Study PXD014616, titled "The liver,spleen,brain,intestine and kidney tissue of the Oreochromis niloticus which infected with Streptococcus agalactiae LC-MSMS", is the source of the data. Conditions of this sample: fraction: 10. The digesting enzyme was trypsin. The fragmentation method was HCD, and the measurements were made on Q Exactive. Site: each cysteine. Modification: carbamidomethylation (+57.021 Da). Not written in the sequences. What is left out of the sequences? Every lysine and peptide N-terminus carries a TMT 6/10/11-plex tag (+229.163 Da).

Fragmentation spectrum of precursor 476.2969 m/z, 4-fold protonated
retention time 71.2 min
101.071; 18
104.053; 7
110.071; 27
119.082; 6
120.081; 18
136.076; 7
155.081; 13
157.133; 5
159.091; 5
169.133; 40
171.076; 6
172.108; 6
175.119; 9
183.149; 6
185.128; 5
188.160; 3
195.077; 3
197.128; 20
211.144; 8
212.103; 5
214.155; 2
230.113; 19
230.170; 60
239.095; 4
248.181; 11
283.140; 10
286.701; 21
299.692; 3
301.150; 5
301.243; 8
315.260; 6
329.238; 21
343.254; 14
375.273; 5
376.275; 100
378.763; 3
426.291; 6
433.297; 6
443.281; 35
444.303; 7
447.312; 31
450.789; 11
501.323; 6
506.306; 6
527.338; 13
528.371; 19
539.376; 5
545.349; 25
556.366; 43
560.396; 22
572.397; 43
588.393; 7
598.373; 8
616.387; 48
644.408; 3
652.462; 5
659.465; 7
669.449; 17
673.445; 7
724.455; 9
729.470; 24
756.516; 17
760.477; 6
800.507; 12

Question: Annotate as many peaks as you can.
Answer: 376.275 is y1 +K, 572.397 is y3 +PV, 286.701 is y3++, 673.445 is y4 +T, 760.477 is y5 +S, 343.254 is b1 +L, 444.303 is b2 +T, 545.349 is b3 +T, 616.387 is b4 +A, 729.470 is b5 +L, 800.507 is b6 +A, 426.291 is b2-H2O, 527.338 is b3-H2O, 598.373 is b4-H2O, 315.260 is a1, 588.393 is a4, 283.140 is internal ATQ-H2O, 301.150 is internal ATQ, 101.071 is imm(Q), 230.170 is cleaved tag

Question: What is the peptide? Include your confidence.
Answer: LTTALATQLSTPVK
Estimated confidence: 0.99
Another precursor seems to contribute: VNIIPVLAK [z=3] - 443.281 is b2, 447.312 is y2, 556.366 is b3, 560.396 is y3, 659.465 is y4, 669.449 is b4, 756.516 is y5